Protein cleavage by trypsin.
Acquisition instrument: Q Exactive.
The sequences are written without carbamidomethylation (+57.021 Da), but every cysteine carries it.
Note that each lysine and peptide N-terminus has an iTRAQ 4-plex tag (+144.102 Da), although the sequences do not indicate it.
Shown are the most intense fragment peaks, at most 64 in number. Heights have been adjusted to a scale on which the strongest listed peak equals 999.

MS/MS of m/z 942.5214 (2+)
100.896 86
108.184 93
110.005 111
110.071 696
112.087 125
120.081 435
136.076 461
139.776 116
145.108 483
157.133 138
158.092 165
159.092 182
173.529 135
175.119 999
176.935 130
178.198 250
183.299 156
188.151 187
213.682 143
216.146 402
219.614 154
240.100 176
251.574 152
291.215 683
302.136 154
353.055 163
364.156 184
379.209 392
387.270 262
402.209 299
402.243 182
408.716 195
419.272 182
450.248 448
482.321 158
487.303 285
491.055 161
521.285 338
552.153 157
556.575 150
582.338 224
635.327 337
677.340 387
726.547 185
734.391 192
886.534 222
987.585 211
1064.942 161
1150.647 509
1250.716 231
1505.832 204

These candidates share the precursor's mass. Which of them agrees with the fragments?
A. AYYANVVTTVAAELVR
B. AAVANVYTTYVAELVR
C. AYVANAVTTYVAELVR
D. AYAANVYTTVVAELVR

D. b and y ions matched to peaks: 5 for A, 3 for B, 7 for C and 12 for D.

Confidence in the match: very strong
Ion assignments: y1 = 175.12; y3 = 387.27; y8 = 886.53; y9 = 987.59; y10 = 1150.65; y14 = 1505.83; b1 = 216.15; b2 = 379.21; b3 = 450.25; b4 = 521.29; b5 = 635.33; b6 = 734.39; y1-NH3 = 158.09; a1 = 188.15; imm. R-NH3 = 112.09; imm. Y = 136.08; cleaved tag = 145.11